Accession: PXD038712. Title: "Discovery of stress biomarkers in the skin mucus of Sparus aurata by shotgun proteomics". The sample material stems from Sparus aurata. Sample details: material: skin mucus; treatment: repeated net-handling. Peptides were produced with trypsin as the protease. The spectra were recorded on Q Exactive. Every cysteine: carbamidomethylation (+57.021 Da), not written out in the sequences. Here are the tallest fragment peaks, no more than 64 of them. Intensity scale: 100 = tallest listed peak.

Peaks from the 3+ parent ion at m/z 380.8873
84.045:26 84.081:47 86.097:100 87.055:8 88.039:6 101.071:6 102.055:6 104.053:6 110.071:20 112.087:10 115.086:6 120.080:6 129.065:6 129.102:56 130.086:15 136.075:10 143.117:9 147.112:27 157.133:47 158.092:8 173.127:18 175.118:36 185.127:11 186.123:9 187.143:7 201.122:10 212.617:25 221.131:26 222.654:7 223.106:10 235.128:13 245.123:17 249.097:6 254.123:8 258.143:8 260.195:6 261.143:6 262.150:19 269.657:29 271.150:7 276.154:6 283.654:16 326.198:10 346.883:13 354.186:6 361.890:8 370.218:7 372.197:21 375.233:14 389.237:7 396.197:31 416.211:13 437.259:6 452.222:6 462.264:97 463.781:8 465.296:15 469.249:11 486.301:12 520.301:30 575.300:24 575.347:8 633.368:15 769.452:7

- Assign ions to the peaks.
    175.118 y1
  262.150 y2
  375.233 y3
  462.264 y4
  575.347 y5
  769.452 y7
  520.301 y9^2
  372.197 b3
  469.249 b4
  235.128 b4^2
  283.654 b5^2
  158.092 y1-NH3
  245.123 y2-NH3
  354.186 b3-H2O
  452.222 b4-NH3
  86.097 immonium L/I
  87.055 immonium N
  112.087 immonium R-NH3

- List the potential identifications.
  TNRPPISISR [confident, 99%]